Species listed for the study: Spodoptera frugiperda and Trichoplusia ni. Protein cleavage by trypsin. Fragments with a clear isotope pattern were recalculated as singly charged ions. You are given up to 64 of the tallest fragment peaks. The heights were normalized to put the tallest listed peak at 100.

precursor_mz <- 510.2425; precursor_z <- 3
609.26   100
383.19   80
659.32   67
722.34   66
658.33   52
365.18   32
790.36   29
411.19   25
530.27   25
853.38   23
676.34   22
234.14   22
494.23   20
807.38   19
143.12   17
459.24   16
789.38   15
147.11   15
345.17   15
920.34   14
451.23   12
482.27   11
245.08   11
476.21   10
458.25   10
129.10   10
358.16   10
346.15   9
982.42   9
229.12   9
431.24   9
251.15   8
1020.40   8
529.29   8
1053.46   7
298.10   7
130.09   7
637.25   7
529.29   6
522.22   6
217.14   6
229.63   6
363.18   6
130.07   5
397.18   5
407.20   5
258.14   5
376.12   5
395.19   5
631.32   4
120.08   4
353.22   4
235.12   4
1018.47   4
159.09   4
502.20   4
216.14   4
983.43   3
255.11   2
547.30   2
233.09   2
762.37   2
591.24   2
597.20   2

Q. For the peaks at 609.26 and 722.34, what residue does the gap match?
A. The residue mass of leucine or isoleucine (L/I) is 113.08, which matches the gap of 113.08.

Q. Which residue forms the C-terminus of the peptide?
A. Lysine, symbol K.

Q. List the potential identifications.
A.
1. QPHLAEMLDEMSK (prob. 99%)

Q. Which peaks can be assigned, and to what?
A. {"129.10": "y1-18", "130.09": "y1-17", "147.11": "y1", "216.14": "y2-18", "229.12": "internal LD", "229.63": "b4-18(2+)", "234.14": "y2", "235.12": "internal PH", "245.08": "internal DE", "251.15": "internal HL", "345.17": "b3-18", "346.15": "b3-17", "358.16": "internal LDE", "363.18": "b3", "365.18": "y3", "376.12": "internal DEM", "395.19": "b7-18(2+)", "451.23": "internal HLAE", "458.25": "b4-18", "459.24": "b4-17", "494.23": "y4", "529.29": "b5-18", "530.27": "b5-17", "547.30": "b5", "591.24": "y5-18", "609.26": "y5", "658.33": "b6-18", "659.32": "b6-17", "676.34": "b6", "722.34": "y6", "789.38": "b7-18", "790.36": "b7-17", "807.38": "b7", "853.38": "y7", "982.42": "y8", "1018.47": "b9-17", "1053.46": "y9"}